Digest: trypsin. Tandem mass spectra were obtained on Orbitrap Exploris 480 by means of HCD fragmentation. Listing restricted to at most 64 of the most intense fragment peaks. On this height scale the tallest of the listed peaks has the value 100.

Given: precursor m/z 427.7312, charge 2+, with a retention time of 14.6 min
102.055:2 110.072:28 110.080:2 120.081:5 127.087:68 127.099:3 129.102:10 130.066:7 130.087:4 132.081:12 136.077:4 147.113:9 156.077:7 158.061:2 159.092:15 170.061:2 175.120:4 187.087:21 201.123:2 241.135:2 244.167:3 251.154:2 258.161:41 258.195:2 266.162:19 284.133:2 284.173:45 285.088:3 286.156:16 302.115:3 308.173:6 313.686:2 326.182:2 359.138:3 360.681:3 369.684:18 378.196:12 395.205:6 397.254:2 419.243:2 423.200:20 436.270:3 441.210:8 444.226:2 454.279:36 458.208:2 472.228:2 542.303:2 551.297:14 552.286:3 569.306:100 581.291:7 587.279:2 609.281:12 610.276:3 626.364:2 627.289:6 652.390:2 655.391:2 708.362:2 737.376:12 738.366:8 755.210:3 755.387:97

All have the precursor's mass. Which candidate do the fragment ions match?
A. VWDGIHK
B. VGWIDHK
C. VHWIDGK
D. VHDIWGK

Which one? A, VWDGIHK.

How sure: 99%
Peak assignments: 110.072 = imm. H; 129.102 = y1-H2O; 130.087 = y1-NH3; 147.113 = y1; 159.092 = imm. W; 258.161 = a2; 266.162 = y2-H2O; 284.173 = y2; 286.156 = b2; 302.115 = internal-WD; 308.173 = internal-GIH; 359.138 = internal-WDG; 369.684 = y6-NH3(2+); 378.196 = y6(2+); 397.254 = y3; 423.200 = internal-DGIH; 436.270 = y4-H2O; 454.279 = y4; 458.208 = b4; 551.297 = y5-H2O; 569.306 = y5; 737.376 = y6-H2O; 738.366 = y6-NH3; 755.387 = y6